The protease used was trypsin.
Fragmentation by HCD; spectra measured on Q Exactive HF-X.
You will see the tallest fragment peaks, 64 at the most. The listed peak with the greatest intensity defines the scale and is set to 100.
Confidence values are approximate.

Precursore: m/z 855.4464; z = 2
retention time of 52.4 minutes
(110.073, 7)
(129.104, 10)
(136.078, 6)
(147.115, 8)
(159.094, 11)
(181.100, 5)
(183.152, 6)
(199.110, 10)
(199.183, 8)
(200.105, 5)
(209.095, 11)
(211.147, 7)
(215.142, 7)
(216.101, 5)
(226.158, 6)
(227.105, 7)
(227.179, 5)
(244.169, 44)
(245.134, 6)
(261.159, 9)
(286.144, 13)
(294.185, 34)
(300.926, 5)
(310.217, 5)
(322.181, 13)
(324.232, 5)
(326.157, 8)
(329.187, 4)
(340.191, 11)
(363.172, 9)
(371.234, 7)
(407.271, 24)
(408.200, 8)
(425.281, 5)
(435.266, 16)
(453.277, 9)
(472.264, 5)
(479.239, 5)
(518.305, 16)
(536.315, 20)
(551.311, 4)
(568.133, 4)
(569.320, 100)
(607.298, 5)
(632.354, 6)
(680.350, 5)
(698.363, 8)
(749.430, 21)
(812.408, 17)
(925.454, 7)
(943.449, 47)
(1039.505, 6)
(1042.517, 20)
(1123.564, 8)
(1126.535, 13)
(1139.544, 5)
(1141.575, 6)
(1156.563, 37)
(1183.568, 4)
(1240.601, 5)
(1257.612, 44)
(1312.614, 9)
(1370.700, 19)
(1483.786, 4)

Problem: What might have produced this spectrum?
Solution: EPILTNVMNEPPMPK, confident

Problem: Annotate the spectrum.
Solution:
129.104,y1-H2O
147.115,y1
183.152,PI-CO internal
199.110,a2
199.183,IL-CO internal
209.095,b2-H2O
211.147,PI internal
215.142,LT internal
216.101,TN internal
226.158,y2-H2O
227.105,b2
227.179,IL internal
244.169,y2
322.181,b3-H2O
324.232,PIL internal
326.157,PPM internal
329.187,LTN internal
340.191,b3
425.281,a4
435.266,b4-H2O
453.277,b4
472.264,y4
536.315,b5-H2O
569.320,y5
680.350,y6-H2O
698.363,y6
749.430,b7-H2O
812.408,y7
943.449,y8
1042.517,y9
1123.564,b10-H2O
1139.544,y10-NH3
1141.575,b10
1156.563,y10
1257.612,y11
1370.700,y12
1483.786,y13
Probable second peptide in the scan: IDGLWSNAPYTMSGAK (2+, m/z 855.92): b3 286.144, y9 925.454, y10 1039.505, y11 1126.535, y12 1312.614